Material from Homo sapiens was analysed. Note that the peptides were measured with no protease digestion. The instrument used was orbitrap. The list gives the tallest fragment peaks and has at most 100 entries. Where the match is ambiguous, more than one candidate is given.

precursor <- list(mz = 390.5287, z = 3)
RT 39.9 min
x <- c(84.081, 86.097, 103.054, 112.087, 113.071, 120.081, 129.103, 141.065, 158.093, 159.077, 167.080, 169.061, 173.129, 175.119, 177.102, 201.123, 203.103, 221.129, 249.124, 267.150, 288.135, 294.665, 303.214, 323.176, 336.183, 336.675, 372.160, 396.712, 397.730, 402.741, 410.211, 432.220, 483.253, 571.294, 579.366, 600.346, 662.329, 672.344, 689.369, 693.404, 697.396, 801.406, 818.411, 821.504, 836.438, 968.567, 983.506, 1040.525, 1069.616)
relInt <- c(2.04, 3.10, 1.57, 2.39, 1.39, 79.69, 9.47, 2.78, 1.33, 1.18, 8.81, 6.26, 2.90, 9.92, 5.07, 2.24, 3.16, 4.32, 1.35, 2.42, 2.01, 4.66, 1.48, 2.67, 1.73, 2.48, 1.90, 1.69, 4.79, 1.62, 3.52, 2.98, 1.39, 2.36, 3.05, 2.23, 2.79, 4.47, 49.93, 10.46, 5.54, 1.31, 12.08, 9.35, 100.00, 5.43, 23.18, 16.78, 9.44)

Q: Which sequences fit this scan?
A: EGFFTRQER
Estimated confidence: 99%
Other candidates: none

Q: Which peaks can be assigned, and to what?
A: 112.087 (Imm-R-17), 120.081 (Imm-F), 158.093 (y1-17), 159.077 (a2), 169.061 (b2-18), 175.119 (y1), 221.129 (int FT-28), 249.124 (int FT), 294.665 (y4^2+), 336.183 (y5-18^2+), 336.675 (y5-17^2+), 410.211 (y6-17^2+), 432.220 (y3), 483.253 (y7-18^2+), 571.294 (y4-17), 672.344 (y5-17), 689.369 (y5), 836.438 (y6), 983.506 (y7), 1040.525 (y8)
Probably co-isolated: VTFKNYIKR, 3+, precursor 390.23. Ions: 201.123 (b2), 303.214 (y2), 579.366 (y4), 693.404 (y5), 821.504 (y6), 968.567 (y7), 1069.616 (y8)